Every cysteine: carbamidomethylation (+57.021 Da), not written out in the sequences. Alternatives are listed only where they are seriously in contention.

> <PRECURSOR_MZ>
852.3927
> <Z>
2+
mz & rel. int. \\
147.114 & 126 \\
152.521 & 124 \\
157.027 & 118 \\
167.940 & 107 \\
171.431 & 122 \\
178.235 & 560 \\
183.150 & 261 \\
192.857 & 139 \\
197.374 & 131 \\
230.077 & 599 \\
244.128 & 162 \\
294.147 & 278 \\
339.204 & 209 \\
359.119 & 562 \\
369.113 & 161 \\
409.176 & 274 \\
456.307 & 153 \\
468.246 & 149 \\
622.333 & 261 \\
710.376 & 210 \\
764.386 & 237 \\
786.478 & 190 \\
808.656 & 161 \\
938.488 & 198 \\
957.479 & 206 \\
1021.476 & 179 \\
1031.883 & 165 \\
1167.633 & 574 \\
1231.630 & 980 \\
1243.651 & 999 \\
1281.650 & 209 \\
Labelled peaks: {"y1": 147.114, "y2": 294.147, "y3": 409.176, "y6": 764.386, "y8": 1021.476, "y10": 1231.630, "b2": 230.077, "b3": 359.119, "y10-CH4SO": 1167.633, "internal PIQ": 339.204, "internal PIQE": 468.246, "internal PIQELE": 710.376}
Proposed peptides:
* DNENPIQELEIDM(ox)K	near certain, 99%
Modifications: oxidation on M13
Calculated mass: 1702.7720 Da
Mass error: -0.7 ppm
From protein: Vanin-like protein 3 (LOC113503224, A0A7E5WJL4)
Protein positions: 404-417
Organism: Trichoplusia ni
Neutral mass: 1702.771 Da

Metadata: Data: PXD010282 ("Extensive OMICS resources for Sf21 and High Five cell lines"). Organisms in this study: Spodoptera frugiperda and Trichoplusia ni. Sample conditions: strain: High Five; material: cells; extract: tryptic peptides, high pH reversed-phase prefractionated; method: MaxQuant Andromeda peak list, HCD FTMS. Cleavage enzyme: trypsin. Fragment peaks have been charge-reduced to 1+ wherever their charge could be determined.